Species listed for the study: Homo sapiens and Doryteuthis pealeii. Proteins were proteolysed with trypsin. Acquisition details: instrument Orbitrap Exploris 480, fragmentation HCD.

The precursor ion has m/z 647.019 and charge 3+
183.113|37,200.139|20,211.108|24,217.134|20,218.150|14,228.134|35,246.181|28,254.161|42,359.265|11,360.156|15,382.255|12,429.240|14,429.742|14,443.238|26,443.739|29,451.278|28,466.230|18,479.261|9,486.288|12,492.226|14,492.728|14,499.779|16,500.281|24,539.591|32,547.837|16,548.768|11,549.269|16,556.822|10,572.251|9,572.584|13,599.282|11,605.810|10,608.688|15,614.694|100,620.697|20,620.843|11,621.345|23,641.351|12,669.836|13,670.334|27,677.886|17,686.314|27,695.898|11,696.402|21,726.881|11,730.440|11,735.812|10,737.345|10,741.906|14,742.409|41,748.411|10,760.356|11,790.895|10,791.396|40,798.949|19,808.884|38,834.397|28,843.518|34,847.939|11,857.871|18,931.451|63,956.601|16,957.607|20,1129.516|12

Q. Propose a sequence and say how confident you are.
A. RPKS(ph)PAEHLLEIELVK (99%)

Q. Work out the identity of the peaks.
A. 246.181 -> y2 | 359.265 -> y3 | 730.440 -> y6 | 843.518 -> y7 | 956.601 -> y8 | 695.898 -> y12^2 | 254.161 -> b2 | 382.255 -> b3 | 492.226 -> b8^2 | 548.768 -> b9^2 | 669.836 -> b11^2 | 790.895 -> b13^2 | 451.278 -> b4-H3PO4 | 748.411 -> b7-H3PO4 | 443.238 -> b8-H3PO4^2 | 499.779 -> b9-H3PO4^2 | 620.843 -> b11-H3PO4^2 | 741.906 -> b13-H3PO4^2 | 443.739 -> b8-H3PO4^2 isotope | 492.728 -> b8^2 isotope

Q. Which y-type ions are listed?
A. y2, y3, y6, y7, y8 and y12.

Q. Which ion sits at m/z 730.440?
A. The peak at m/z 730.440 comes from y6, that is, the last 6 residues (EIELVK), charge 1+.